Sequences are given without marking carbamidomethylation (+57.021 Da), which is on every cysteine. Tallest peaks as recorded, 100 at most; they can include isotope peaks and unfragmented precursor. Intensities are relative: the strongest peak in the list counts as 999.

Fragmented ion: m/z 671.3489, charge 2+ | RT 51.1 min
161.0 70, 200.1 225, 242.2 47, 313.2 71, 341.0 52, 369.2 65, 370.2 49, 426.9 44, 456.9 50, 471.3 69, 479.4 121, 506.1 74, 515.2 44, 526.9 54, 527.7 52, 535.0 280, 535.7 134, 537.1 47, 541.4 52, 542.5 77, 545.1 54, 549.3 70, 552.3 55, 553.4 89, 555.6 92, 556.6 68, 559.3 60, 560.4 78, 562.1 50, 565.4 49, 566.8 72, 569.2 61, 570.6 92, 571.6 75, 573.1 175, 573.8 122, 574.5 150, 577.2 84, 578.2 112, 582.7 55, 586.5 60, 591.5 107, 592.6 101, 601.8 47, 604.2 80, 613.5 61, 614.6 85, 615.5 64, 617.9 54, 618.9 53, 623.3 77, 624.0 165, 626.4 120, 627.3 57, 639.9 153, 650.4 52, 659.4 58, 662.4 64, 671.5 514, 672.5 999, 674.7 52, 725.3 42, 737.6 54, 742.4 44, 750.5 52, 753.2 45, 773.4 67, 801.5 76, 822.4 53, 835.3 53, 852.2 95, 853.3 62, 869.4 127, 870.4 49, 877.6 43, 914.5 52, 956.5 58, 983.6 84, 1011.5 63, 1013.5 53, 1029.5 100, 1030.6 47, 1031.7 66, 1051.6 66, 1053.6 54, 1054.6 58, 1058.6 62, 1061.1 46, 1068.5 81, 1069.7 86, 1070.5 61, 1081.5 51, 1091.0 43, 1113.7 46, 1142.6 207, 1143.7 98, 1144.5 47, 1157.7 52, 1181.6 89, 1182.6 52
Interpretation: AQIQQFHSQIAA, probability 99%
Modifications: none
Intensity explained: 21%
Backbone bonds with an ion: 6 of 11
Organism: Homo sapiens
Precursor neutral mass: 1340.683 Da
Termini: one end was not made by the enzyme
Order taken from the database: A1-Q2, H7-Q9
Ion assignments:
- b2+, 200.1
- y10+, 1142.6
- y6+, 626.4
- b10++, 591.5
- y9+, 1029.5
- y10+ isotope, 1143.7
- b10+, 1181.6
- b9+, 1068.5
- b3+, 313.2
- y2+, 161.0
- y5-H2O+, 471.3
- y7+, 773.4
- parent-H2O++, 662.4
- y9-H2O+, 1011.5
- b5+, 569.2
- y6+ isotope, 627.3
- b5-NH3+, 552.3
- b7-H2O+, 835.3
- b10+ isotope, 1182.6
- a5+, 541.4
- y9+ isotope, 1030.6
- y9++, 515.2

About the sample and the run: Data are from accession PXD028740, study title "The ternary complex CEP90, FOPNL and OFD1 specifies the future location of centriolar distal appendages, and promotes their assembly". The sample analysed here came from Homo sapiens. Experimental condition: strain: HEK293 Flp-In T-REx; material: centrosome-nucleus complexes; extract: streptavidin pull-down (BioID). Digestion protease: trypsin. Setup: Orbitrap Fusion, CID. Fragment m/z values are accurate only to about 0.5.